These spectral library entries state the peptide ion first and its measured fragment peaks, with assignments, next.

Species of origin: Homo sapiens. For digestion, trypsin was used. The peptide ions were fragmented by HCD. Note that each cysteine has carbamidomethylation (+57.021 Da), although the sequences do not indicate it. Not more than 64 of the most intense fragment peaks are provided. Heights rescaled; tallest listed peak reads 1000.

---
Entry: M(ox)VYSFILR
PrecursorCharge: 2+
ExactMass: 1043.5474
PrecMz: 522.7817
Mz: [110.097,120.077,120.082,127.088,129.103,130.033,130.086,136.076,138.092,147.113,148.043,155.118,158.093,175.119,183.113,187.123,199.181,201.124,215.118,219.116,223.108,227.176,233.165,234.145,235.108,243.113,247.111,259.112,260.197,261.107,261.160,261.201,271.177,273.124,288.203,318.181,346.176,348.191,380.160,384.261,398.170,400.231,401.287,404.722,410.174,454.256,490.782,511.256,548.355,602.340,635.388,642.378,658.390,673.377,755.460,771.473,780.441,781.424,798.451,801.473,803.426,808.435,897.520,907.504]
h: [23,21,161,49,61,33,30,134,21,43,26,282,32,211,28,28,48,23,82,756,24,23,39,26,42,23,141,38,29,23,42,34,83,42,72,30,35,31,66,41,65,25,81,28,50,100,49,29,130,23,438,23,21,52,25,29,48,29,1000,62,30,45,152,417]
assignment: [null,null,"immonium F",null,null,null,null,"immonium Y",null,null,null,null,"y1-NH3","y1","b2-CH4SO",null,"internal-IL-CO",null,null,"a2",null,"internal-IL","internal-FI-CO",null,"internal-SF",null,"b2",null,null,null,"internal-FI",null,"y2-NH3",null,"y2",null,"b3-CH4SO","internal-SFI","internal-YSF-H2O","y3-NH3","internal-YSF",null,"y3",null,"b3",null,"prec-CH4SO(2+)","internal-YSFI","y4",null,"y5",null,null,null,null,null,"y6-H2O","y6-NH3","y6",null,null,null,"y7",null]
Match confidence: 99%

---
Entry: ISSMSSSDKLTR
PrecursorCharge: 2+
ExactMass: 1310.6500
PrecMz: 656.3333
Mz: [110.071,129.102,136.076,143.081,143.118,147.076,147.113,157.097,171.113,173.128,175.071,175.119,183.113,185.092,191.085,201.123,209.092,219.080,226.119,244.129,251.150,252.134,270.145,276.166,284.160,288.101,288.155,296.106,306.112,315.202,343.198,357.249,375.133,389.251,393.143,394.244,403.722,406.694,412.255,447.238,464.228,469.224,498.738,499.287,512.758,517.345,547.268,556.274,590.784,599.790,632.371,719.404,755.361,806.436,812.384,875.459,893.468,899.413,996.469,1024.508,1094.517,1111.539,1180.553,1198.572]
h: [51,197,95,129,135,65,101,46,54,279,69,176,165,42,194,219,44,104,41,45,54,116,428,79,59,109,103,79,59,82,57,197,56,88,42,42,65,43,474,160,43,64,73,118,184,438,88,199,59,268,119,224,97,486,70,54,1000,78,47,314,48,504,52,481]
assignment: [null,null,null,null,null,"internal-SS-CO",null,null,null,"a2","internal-SS","y1","b2-H2O",null,"internal-SM-CO","b2",null,"internal-SM",null,"internal-DK",null,null,"b3-H2O","y2",null,"internal-SSM-H2O","b3",null,"internal-SSM",null,null,null,null,"y3","internal-SSMS",null,"y7(2+)",null,null,"y8(2+)",null,null,null,null,"y9(2+)","y4","y10-H2O(2+)","y10(2+)","y11-H2O(2+)","y11(2+)","y5","y6",null,"y7",null,"y8-H2O","y8",null,null,"y9","y10-NH3","y10","y11-H2O","y11"]
Match confidence: 99%